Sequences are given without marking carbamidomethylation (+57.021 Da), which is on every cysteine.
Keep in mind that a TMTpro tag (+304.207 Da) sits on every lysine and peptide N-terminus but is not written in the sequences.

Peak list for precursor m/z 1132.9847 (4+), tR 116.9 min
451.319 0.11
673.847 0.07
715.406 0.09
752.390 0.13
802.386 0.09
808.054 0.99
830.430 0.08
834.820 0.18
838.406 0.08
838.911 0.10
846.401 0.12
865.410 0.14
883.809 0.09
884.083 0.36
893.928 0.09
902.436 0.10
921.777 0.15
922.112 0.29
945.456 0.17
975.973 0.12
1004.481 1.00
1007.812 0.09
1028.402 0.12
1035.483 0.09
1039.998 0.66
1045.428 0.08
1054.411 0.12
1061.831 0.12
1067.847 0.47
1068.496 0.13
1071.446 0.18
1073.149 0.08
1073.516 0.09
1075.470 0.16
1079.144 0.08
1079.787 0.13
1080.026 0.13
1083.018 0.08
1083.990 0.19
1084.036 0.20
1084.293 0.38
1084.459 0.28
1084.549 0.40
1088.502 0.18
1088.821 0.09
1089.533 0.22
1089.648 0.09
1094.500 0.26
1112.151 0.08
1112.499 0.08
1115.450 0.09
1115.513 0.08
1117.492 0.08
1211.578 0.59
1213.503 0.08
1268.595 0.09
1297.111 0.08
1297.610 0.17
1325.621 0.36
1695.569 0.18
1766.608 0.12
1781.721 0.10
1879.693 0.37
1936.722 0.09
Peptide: GPQQDS[Phospho]DS[Phospho]DDGEALGGNPM[Oxidation]VAGFQDDVDIEDQTHGK, probability 0.90
Elemental formula: C168[13C]14H282N46[15N]4O78P2S; Monoisotopic mass: 4527.9184 Da; Mass error: -1.9 ppm; Intensity explained: 55%; Cleavages seen: 16 of 35; Source protein: Rab-like protein 6 (Rabl6, Q5U3K5); Organism: Mus musculus; Observed mass: 4527.910 Da; Residues the ladder does not order: G1-Q4, S6-E12, P18-M19, D25-V27, D28-G35
Peak labels:
451.319 0.11 y1
673.847 0.07 y9^2
715.406 0.09 b4
752.390 0.13 unassigned
802.386 0.09 unassigned
808.054 0.99 y19^3
830.430 0.08 b5
834.820 0.18 unassigned
838.406 0.08 y12^2
838.911 0.10 y12^2 M+1
846.401 0.12 unassigned
865.410 0.14 unassigned
883.809 0.09 unassigned
884.083 0.36 y22^3
893.928 0.09 y13-17^2
902.436 0.10 y13^2
921.777 0.15 y23^3
922.112 0.29 y23^3 M+1
945.456 0.17 y24^3
975.973 0.12 y14^2
1004.481 1.00 y15^2
1007.812 0.09 unassigned
1028.402 0.12 unassigned
1035.483 0.09 unassigned
1039.998 0.66 y16^2
1045.428 0.08 unassigned
1054.411 0.12 unassigned
1061.831 0.12 unassigned
1067.847 0.47 unassigned
1068.496 0.13 unassigned
1071.446 0.18 unassigned
1073.149 0.08 unassigned
1073.516 0.09 unassigned
1075.470 0.16 unassigned
1079.144 0.08 unassigned
1079.787 0.13 unassigned
1080.026 0.13 unassigned
1083.018 0.08 unassigned
1083.990 0.19 unassigned
1084.036 0.20 unassigned
1084.293 0.38 unassigned
1084.459 0.28 unassigned
1084.549 0.40 unassigned
1088.502 0.18 unassigned
1088.821 0.09 unassigned
1089.533 0.22 y17^2
1089.648 0.09 unassigned
1094.500 0.26 unassigned
1112.151 0.08 unassigned
1112.499 0.08 unassigned
1115.450 0.09 unassigned
1115.513 0.08 unassigned
1117.492 0.08 unassigned
1211.578 0.59 y19^2
1213.503 0.08 unassigned
1268.595 0.09 y20^2
1297.111 0.08 y21^2
1297.610 0.17 y21^2 M+1
1325.621 0.36 y22^2
1695.569 0.18 b12
1766.608 0.12 b13
1781.721 0.10 b14-98
1879.693 0.37 b14
1936.722 0.09 b15

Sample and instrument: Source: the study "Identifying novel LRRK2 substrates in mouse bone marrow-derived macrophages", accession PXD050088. Material from Mus musculus was analysed. Cells lysed in urea buffer, reduced, alkylated, digested with LysC and trypsin, TMTpro 16-plex labelled and pooled. Phosphopeptides enriched by sequential metal oxide affinity chromatography (SMOAC), basic reversed-phase fractionated, analysed on an Orbitrap Eclipse with HCD MS2 or SPS MS3. Recorded for this sample: material: bone marrow-derived macrophages. The enzyme used for digestion was trypsin. The instrument was Orbitrap Eclipse, and the fragmentation method was CID.